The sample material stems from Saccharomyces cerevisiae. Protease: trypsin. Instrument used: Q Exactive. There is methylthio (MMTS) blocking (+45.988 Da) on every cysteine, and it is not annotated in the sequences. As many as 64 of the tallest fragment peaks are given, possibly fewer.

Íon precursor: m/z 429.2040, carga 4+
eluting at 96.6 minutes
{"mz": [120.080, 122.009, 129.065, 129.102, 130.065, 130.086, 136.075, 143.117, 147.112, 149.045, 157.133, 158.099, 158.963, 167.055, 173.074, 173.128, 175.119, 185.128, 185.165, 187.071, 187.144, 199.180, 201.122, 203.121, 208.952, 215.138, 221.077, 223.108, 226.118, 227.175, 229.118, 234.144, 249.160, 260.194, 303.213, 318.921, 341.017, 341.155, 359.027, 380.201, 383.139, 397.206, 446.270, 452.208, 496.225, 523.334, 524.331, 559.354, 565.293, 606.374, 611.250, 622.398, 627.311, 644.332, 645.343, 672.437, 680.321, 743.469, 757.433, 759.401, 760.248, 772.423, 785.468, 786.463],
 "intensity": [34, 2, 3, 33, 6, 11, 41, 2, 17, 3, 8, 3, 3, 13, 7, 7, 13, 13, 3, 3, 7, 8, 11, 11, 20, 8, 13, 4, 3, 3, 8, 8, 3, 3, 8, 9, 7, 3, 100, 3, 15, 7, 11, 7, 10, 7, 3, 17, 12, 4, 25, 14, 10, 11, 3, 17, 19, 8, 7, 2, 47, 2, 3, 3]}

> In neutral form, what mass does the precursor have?
The expression (m/z − 1.00728) × 4 evaluates to 1712.787 Da.

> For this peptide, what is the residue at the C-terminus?
R = arginine.

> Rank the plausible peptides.
  NKEEEQYLDLCKR, probability 0.99

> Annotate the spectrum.
175.119: y1, 303.213: y2, 452.208: y3, 565.293: y4, 680.321: y5, 397.206: y6++, 226.118: b2-NH3, 136.075: imm(Y)

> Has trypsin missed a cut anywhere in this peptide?
Missed cleavages: 2; C-terminal to K2 and K12.